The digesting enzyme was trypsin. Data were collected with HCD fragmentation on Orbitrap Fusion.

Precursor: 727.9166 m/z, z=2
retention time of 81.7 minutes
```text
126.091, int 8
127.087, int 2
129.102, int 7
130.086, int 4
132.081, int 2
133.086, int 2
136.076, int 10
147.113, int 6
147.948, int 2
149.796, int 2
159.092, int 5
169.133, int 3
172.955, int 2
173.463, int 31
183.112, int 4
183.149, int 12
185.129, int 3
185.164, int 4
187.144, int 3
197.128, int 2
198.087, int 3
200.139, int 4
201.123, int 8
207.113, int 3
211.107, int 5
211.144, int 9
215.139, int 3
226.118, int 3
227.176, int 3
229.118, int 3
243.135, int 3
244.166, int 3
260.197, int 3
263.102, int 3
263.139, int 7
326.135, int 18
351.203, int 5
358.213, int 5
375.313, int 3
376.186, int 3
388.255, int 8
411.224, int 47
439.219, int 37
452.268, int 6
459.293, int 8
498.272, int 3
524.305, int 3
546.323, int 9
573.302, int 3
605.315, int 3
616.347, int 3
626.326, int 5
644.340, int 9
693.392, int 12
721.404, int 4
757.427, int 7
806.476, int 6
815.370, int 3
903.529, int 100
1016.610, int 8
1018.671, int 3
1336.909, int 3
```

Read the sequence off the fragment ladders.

Converting the precursor at m/z 727.9166 (2+) to neutral mass gives 1453.819 Da.

The y-ion series, read from the C-terminus, with a start of 19.018 (water plus a proton):
y1 147.113: +128.095 = K
y2 260.197: +113.084 = L/I
y(n) 388.255: +128.058 = a mass that would fit Q, or A + G
y(n) 459.293: +71.038 = A
y(n) 546.323: +87.030 = S
y(n) 693.392: +147.069 = F
y(n) 806.476: +113.084 = L/I
y(n) 903.529: +97.053 = P
y(n) 1016.610: +113.081 = L/I
Remainder from the last y ion to MH+: 438.22 = an open gap

In the b series, reading runs from the N-terminus and begins at a proton (1.007):
b(n) 211.107: +210.100 = an open gap
b(n) 326.135: +115.028 = D
b(n) 439.219: +113.084 = L/I

Together the steps give <gap 210.100>DLLPLFSA<gap 128.058>LK, with each open stretch written as its mass. Mass does not tell L from I, so L stands for either.

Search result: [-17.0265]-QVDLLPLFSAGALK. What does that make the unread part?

[-17.0265]-QV accounts for the 210.100 gap (calc. 210.100).
GA accounts for the 128.058 gap (calc. 128.059).
Its calculated mass is 1453.818 Da, and the precursor gives 1453.819.

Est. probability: 0.99
Matched peaks:
m/z 147.113: y1
m/z 260.197: y2
m/z 388.255: y4
m/z 459.293: y5
m/z 546.323: y6
m/z 693.392: y7
m/z 806.476: y8
m/z 903.529: y9
m/z 452.268: y9²⁺
m/z 1016.610: y10
m/z 211.107: b2
m/z 326.135: b3
m/z 439.219: b4
m/z 129.102: y1-H2O
m/z 130.086: y1-NH3
m/z 183.112: a2
m/z 411.224: a4
m/z 183.149: int LP-CO
m/z 185.129: int AL
m/z 201.123: int DL-CO
m/z 211.144: int LP
m/z 227.176: int LL
m/z 229.118: int DL
m/z 358.213: int PLF
m/z 573.302: int PLFSAG